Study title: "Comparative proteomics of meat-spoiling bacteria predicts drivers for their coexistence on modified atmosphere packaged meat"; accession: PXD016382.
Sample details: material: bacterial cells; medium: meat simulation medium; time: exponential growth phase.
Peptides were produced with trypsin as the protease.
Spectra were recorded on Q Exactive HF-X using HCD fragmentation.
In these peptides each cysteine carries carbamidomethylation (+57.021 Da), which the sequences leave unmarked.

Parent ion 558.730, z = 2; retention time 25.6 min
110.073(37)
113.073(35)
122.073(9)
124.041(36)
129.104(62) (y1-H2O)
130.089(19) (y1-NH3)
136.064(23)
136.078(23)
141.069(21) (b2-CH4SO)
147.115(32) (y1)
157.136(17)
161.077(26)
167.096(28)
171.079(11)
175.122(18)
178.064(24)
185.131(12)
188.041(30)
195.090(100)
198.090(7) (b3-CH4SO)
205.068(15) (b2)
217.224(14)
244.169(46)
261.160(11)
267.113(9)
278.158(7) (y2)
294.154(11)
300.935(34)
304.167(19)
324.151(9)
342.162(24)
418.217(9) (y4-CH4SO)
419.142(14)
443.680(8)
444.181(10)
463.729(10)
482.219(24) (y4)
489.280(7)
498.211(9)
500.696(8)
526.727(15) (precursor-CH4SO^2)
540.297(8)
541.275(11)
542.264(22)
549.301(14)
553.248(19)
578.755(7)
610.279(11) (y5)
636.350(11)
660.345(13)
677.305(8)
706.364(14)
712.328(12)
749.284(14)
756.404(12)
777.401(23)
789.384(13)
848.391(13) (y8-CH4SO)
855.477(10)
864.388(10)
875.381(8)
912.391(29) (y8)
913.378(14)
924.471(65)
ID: GM[+15.9949]GNMQGM[+15.9949]MK (confidence 45%) or GM[+15.9949]GNMQGMM[+15.9949]K (confidence 40%)